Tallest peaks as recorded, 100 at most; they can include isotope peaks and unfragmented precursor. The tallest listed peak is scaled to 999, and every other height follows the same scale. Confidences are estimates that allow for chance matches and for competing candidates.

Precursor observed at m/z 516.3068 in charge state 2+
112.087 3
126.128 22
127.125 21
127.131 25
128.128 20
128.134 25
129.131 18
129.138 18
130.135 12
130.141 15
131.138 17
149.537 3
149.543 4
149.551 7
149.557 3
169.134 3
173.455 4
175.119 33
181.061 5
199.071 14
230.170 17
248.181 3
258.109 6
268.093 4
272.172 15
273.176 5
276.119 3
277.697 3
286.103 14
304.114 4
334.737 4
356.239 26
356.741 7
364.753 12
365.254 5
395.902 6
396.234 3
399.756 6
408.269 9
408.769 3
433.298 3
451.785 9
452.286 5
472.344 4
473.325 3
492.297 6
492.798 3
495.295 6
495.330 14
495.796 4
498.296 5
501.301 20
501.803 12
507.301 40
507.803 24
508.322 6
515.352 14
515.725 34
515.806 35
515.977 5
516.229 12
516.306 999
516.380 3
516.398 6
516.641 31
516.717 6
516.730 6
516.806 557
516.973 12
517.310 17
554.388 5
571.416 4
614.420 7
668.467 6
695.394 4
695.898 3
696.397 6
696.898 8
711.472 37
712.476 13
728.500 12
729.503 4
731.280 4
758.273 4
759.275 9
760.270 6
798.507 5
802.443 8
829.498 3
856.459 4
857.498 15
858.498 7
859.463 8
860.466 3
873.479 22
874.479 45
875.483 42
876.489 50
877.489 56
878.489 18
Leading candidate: [Acetyl]-SSSPVK[TMT6plex]R, probability 0.99
PTMs: acetylation on the N-terminus and a TMT 6/10/11-plex tag on K6
Elemental formula: C41[13C]4H79N12[15N]O14
Calculated mass: 1030.5974 Da
Error: +1.6 ppm
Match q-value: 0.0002
Stretches of unproven order: P4-K6
What each peak is: y1 (175.119) | y4 (728.500) | y4++ (364.753) | y5++ (408.269) | y6++ (451.785) | b3 (304.114) | b6 (857.498) | y3-NH3 (614.420) | y4-NH3 (711.472) | y4-NH3++ (356.239) | y5-NH3 (798.507) | y5-NH3++ (399.756) | b2-H2O (199.071) | b3-H2O (286.103) | a3 (276.119) | a6 (829.498) | parent-H2O++ (507.301) | parent++ (516.306) | internal PVK[TMT6plex] (554.388) | R-NH3 immonium (112.087) | whole tag (230.170) | reporter (126.128) | reporter (127.125) | reporter (127.131) | reporter (128.128) | reporter (128.134) | reporter (129.131) | reporter (129.138) | reporter (130.135) | reporter (130.141) | reporter (131.138) | y4-NH3++ 13C (356.741) | y4++ 13C (365.254) | y5++ 13C (408.769) | y6++ 13C (452.286) | parent-H2O++ 13C (507.803) | y4-NH3 13C (712.476) | y4 13C (729.503) | b6 13C (858.498)

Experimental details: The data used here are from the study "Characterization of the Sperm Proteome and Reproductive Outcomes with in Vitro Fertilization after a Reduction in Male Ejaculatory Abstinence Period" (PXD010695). The sample was taken from Homo sapiens. Sample details: material: sperm from semen; clinical group: normal. The protein sample was treated with trypsin for digestion. Recorded with HCD fragmentation (instrument: Orbitrap Fusion).